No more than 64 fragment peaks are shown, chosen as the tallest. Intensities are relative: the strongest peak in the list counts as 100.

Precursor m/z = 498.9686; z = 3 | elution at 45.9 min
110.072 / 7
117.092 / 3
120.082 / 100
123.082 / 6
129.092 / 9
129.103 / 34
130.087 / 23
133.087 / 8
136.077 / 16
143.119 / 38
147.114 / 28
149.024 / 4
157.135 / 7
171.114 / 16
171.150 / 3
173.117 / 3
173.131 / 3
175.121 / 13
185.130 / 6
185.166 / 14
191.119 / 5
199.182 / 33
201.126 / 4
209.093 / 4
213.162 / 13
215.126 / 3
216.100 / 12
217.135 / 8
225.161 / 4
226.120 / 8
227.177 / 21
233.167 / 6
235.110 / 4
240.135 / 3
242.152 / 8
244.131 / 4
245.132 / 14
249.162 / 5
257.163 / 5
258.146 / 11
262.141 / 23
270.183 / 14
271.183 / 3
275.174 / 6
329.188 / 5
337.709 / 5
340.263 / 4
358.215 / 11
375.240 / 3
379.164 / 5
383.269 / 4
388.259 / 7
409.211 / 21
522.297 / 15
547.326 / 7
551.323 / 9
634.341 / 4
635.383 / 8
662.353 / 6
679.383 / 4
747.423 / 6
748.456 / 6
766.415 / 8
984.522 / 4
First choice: FNKPFILLLFDK - very high, 99%
Formula: C76H115N15O16
Calculated mass: 1493.8646 Da
Precursor error: +12.9 ppm
Source protein: Corticosteroid-binding globulin (Serpina6, P31211)
Species: Rattus norvegicus
Precursor neutral mass: 1493.884 Da
Marked peaks:
110.072 / 7 "unassigned"
117.092 / 3 "unassigned"
120.082 / 100 "imm(F)"
123.082 / 6 "unassigned"
129.092 / 9 "unassigned"
129.103 / 34 "y1-H2O"
130.087 / 23 "y1-NH3"
133.087 / 8 "unassigned"
136.077 / 16 "unassigned"
143.119 / 38 "unassigned"
147.114 / 28 "y1"
149.024 / 4 "unassigned"
157.135 / 7 "unassigned"
171.114 / 16 "unassigned"
171.150 / 3 "unassigned"
173.117 / 3 "unassigned"
173.131 / 3 "unassigned"
175.121 / 13 "unassigned"
185.130 / 6 "unassigned"
185.166 / 14 "unassigned"
191.119 / 5 "unassigned"
199.182 / 33 "unassigned"
201.126 / 4 "unassigned"
209.093 / 4 "unassigned"
213.162 / 13 "unassigned"
215.126 / 3 "unassigned"
216.100 / 12 "unassigned"
217.135 / 8 "unassigned"
225.161 / 4 "unassigned"
226.120 / 8 "unassigned"
227.177 / 21 "unassigned"
233.167 / 6 "unassigned"
235.110 / 4 "unassigned"
240.135 / 3 "unassigned"
242.152 / 8 "unassigned"
244.131 / 4 "y2-H2O"
245.132 / 14 "unassigned"
249.162 / 5 "unassigned"
257.163 / 5 "unassigned"
258.146 / 11 "unassigned"
262.141 / 23 "y2"
270.183 / 14 "unassigned"
271.183 / 3 "unassigned"
275.174 / 6 "unassigned"
329.188 / 5 "unassigned"
337.709 / 5 "unassigned"
340.263 / 4 "int(ILL)"
358.215 / 11 "int(PFI)"
375.240 / 3 "unassigned"
379.164 / 5 "unassigned"
383.269 / 4 "unassigned"
388.259 / 7 "unassigned"
409.211 / 21 "y3"
522.297 / 15 "y4"
547.326 / 7 "unassigned"
551.323 / 9 "unassigned"
634.341 / 4 "b5"
635.383 / 8 "y5"
662.353 / 6 "unassigned"
679.383 / 4 "unassigned"
747.423 / 6 "b6"
748.456 / 6 "unassigned"
766.415 / 8 "unassigned"
984.522 / 4 "unassigned"

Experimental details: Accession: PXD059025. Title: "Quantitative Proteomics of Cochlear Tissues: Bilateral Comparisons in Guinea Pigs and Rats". Species in the dataset: Rattus norvegicus and Cavia porcellus. Experimental condition: run type: fraction series; material: cochlea (whole tissue); health: healthy; extract: SDS-PAGE in-gel trypsin digest; fraction: gel slice 4. Proteolysis was carried out with trypsin. Mass spectrometer: Q Exactive. Fragmentation method: HCD.